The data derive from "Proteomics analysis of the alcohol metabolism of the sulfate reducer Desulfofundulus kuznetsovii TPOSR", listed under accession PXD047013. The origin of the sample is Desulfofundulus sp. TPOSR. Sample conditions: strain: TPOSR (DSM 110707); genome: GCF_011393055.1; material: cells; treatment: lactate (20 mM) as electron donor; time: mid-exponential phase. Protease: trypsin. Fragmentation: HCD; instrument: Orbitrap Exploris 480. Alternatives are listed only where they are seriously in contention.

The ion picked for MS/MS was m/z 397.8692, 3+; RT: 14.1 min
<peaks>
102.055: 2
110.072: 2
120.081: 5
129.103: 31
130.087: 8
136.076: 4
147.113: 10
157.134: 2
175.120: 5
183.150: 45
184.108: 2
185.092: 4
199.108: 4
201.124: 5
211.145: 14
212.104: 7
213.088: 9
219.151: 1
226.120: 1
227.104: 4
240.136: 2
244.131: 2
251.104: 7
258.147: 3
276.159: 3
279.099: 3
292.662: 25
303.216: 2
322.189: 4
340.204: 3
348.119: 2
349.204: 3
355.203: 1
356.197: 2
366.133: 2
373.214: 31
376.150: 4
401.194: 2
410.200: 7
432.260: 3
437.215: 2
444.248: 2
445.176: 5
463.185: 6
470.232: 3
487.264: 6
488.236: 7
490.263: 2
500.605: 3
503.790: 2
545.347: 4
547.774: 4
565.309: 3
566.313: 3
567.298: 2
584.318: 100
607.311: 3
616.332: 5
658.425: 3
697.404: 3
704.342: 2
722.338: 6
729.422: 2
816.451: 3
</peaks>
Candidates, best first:
1. PDYSIKDPEK: firm
Calculated mass: 1190.5819 Da | Precursor error: +3.2 ppm | Share of listed intensity explained: 35% | Backbone bonds with an ion: 9 of 9 | From protein: Carbon monoxide dehydrogenase (SAMN02745219_00981, A0A1M6DNC7) | Observed mass: 1190.586 Da | Stretches of unproven order: none
Fragment matches:
<peaks>
102.055: 2 (Imm-E)
110.072: 2 (n/a)
120.081: 5 (n/a)
129.103: 31 (y1-H2O)
130.087: 8 (y1-NH3)
136.076: 4 (Imm-Y)
147.113: 10 (y1)
157.134: 2 (n/a)
175.120: 5 (n/a)
183.150: 45 (n/a)
184.108: 2 (n/a)
185.092: 4 (a2)
199.108: 4 (n/a)
201.124: 5 (n/a)
211.145: 14 (n/a)
212.104: 7 (n/a)
213.088: 9 (b2)
219.151: 1 (n/a)
226.120: 1 (n/a)
227.104: 4 (n/a)
240.136: 2 (n/a)
244.131: 2 (n/a)
251.104: 7 (n/a)
258.147: 3 (y2-H2O)
276.159: 3 (y2)
279.099: 3 (n/a)
292.662: 25 (n/a)
303.216: 2 (n/a)
322.189: 4 (n/a)
340.204: 3 (n/a)
348.119: 2 (int. DYS-H2O)
349.204: 3 (n/a)
355.203: 1 (y3-H2O)
356.197: 2 (n/a)
366.133: 2 (int. DYS)
373.214: 31 (y3)
376.150: 4 (b3)
401.194: 2 (b7-H2O²⁺)
410.200: 7 (b7²⁺)
432.260: 3 (n/a)
437.215: 2 (n/a)
444.248: 2 (int. SIKD)
445.176: 5 (b4-H2O)
463.185: 6 (b4)
470.232: 3 (y4-H2O)
487.264: 6 (n/a)
488.236: 7 (y4)
490.263: 2 (y8²⁺)
500.605: 3 (n/a)
503.790: 2 (n/a)
545.347: 4 (n/a)
547.774: 4 (y9²⁺)
565.309: 3 (n/a)
566.313: 3 (n/a)
567.298: 2 (n/a)
584.318: 100 (n/a)
607.311: 3 (n/a)
616.332: 5 (y5)
658.425: 3 (n/a)
697.404: 3 (n/a)
704.342: 2 (n/a)
722.338: 6 (n/a)
729.422: 2 (y6)
816.451: 3 (y7)
</peaks>